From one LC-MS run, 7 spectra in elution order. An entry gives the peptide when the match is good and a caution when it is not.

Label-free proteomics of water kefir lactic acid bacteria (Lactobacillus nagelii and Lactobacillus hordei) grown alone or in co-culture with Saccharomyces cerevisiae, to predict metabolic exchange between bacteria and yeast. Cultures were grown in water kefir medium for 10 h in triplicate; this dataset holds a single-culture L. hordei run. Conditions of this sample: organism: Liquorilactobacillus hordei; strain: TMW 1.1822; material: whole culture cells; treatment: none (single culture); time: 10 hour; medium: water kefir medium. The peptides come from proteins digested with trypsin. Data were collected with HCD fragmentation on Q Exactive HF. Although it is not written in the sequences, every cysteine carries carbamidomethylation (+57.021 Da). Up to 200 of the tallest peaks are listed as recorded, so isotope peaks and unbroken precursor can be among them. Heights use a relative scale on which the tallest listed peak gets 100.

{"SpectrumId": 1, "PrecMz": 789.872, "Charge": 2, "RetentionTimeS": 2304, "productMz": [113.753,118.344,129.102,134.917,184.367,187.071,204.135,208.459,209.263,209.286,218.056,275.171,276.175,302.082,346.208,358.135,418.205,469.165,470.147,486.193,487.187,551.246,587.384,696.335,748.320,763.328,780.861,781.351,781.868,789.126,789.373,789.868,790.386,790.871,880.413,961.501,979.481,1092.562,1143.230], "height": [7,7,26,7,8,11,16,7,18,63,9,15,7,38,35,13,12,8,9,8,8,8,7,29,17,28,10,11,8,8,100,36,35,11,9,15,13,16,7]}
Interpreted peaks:
mz,ion
204.135,y2
275.171,y3
346.208,y4
587.384,y6
187.071,b2
358.135,b4
486.193,b5
129.102,y1-H2O
469.165,b5-NH3
First choice: DAGNQMDEEKIAAGK at M+2
Confidence: secure, 99%
Runners-up: none close

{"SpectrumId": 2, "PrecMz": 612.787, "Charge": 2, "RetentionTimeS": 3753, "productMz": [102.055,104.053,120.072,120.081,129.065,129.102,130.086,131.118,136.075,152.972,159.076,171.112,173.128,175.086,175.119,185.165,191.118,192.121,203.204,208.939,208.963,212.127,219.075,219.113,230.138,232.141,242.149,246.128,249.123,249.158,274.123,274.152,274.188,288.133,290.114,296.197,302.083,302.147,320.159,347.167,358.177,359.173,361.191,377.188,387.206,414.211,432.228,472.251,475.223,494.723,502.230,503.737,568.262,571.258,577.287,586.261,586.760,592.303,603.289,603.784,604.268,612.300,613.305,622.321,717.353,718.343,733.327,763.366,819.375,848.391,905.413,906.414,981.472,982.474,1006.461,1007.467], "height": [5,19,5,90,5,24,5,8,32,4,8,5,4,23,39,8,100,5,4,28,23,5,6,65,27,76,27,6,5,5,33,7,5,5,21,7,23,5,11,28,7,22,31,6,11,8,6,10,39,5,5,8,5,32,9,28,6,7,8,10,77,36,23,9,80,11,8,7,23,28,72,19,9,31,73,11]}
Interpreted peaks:
mz,ion
175.119,y1
232.141,y2
347.167,y3
475.223,y4
604.268,y5
717.353,y6
848.391,y7
905.413,y8
1006.461,y9
503.737,y9^2
219.113,b2
320.159,b3
586.261,y5-H2O
568.262,y10-H2O^2
302.147,b3-H2O
603.289,b6-H2O
191.118,a2
603.784,prec-H2O^2
159.076,int TG
249.123,int FT
290.114,int TGM
502.230,int MLEQ
102.055,E immonium
104.053,M immonium
120.081,F immonium
192.121,a2 isotope
906.414,y8 isotope
1007.467,y9 isotope
First choice: AFTGMLEQN[Deamidated]GR
Confidence: secure, 99%
Runners-up: none close

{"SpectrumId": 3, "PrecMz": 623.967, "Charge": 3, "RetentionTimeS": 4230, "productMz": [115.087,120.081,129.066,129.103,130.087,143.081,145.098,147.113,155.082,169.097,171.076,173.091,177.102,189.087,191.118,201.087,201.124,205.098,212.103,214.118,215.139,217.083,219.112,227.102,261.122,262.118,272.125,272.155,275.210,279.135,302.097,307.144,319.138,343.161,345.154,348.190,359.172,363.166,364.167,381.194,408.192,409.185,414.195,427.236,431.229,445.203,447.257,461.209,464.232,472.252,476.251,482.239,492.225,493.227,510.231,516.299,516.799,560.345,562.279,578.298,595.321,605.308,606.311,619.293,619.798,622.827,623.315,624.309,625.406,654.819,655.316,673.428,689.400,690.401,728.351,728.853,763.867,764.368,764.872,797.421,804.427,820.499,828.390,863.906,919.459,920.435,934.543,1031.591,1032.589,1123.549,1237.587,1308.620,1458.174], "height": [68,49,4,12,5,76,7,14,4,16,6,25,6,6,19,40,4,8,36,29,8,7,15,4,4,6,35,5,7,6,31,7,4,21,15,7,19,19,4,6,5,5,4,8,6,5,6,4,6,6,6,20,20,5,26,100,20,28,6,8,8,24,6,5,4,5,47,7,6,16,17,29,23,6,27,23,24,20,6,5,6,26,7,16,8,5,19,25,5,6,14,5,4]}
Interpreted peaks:
mz,ion
147.113,y1
275.210,y2
689.400,y6
804.427,y7
919.459,y8
1123.549,y10
562.279,y10^2
1237.587,y11
619.293,y11^2
1308.620,y12
654.819,y12^2
728.351,y13^2
763.867,y14^2
828.390,y15^2
863.906,y16^2
143.081,b2
214.118,b3
343.161,b4
414.195,b5
129.103,y1-H2O
130.087,y1-NH3
625.406,y6-CH4SO
115.087,a2
272.125,int AAE
319.138,int NGF
120.081,F immonium
619.798,y11^2 isotope
655.316,y12^2 isotope
690.401,y6 isotope
728.853,y13^2 isotope
764.368,y14^2 isotope
764.872,y14^2 2nd isotope
First choice: AAAEAFANGFDDGPLM[Oxidation]KK at M+1
Confidence: secure, 99%
Runners-up: none close

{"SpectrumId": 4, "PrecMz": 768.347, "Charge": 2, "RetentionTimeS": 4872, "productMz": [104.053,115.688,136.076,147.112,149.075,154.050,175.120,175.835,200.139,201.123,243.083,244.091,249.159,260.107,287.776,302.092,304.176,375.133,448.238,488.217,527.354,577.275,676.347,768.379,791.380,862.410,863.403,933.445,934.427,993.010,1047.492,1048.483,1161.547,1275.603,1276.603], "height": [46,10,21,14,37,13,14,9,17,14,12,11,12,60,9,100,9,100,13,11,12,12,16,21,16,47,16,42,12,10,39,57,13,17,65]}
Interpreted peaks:
mz,ion
175.120,y1
448.238,y4
577.275,y5
676.347,y6
791.380,y7
862.410,y8
933.445,y9
1048.483,y10
1161.547,y11
1276.603,y12
260.107,b2
375.133,b3
488.217,b4
243.083,b2-NH3
104.053,M immonium
First choice: MQDLN[Deamidated]AADVEAAMR
Confidence: probable, 95%
Runners-up: none close

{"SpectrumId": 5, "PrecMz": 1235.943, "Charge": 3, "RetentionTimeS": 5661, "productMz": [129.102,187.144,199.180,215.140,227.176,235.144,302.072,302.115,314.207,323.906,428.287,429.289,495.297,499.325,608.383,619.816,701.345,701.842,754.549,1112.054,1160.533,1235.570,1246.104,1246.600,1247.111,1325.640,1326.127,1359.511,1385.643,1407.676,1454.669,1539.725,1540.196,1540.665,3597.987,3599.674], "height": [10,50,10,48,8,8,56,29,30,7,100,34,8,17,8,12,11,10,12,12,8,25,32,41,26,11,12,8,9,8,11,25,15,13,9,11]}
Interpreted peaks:
mz,ion
619.816,y10^2
701.345,y11^2
1246.104,y22^2
1539.725,y28^2
227.176,b2
1160.533,y20-NH3^2
495.297,b5-H2O
608.383,b6-H2O
199.180,a2
701.842,y11^2 isotope
1246.600,y22^2 isotope
1247.111,y22^2 2nd isotope
First choice: LLQGTLGNEESAPGDSFSSGLLEYPQYTRPASYR at M+2
Confidence: uncertain, 55%
Runners-up: LLQGTLGN[Deamidated]EESAPGDSFSSGLLEYPQYTRPASYR at M+1 (outside chance, 5%)
Either deamidation, or the instrument picked a heavier isotope.

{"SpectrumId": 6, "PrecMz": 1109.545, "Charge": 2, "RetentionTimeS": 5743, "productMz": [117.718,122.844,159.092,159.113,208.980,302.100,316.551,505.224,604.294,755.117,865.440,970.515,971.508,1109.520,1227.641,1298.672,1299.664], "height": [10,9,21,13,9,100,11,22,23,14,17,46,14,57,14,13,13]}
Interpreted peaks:
mz,ion
505.224,y4
604.294,y5
970.515,y9
1227.641,y12
1298.672,y13
865.440,y17^2
159.113,a2
159.092,W immonium
First choice: SVWDPYGNAGSLPVAVVNEDK at M+1
Confidence: probable, 90%
Runners-up: none close

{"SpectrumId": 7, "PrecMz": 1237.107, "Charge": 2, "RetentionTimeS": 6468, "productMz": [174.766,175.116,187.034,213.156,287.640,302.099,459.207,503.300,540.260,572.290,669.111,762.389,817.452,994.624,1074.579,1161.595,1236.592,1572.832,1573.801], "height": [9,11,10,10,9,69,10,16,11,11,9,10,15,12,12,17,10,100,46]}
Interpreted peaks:
mz,ion
175.116,y1
503.300,y4
817.452,y7
1074.579,y9
1161.595,y10
1573.801,y14
First choice: QSSYSSFLPN[Deamidated]TVSAWSQVNLTR
Confidence: uncertain, 45%
Runners-up: QSSYSSFLPNTVSAWSQVNLTR at M+1 (uncertain, 40%)
Either deamidation, or the instrument picked a heavier isotope.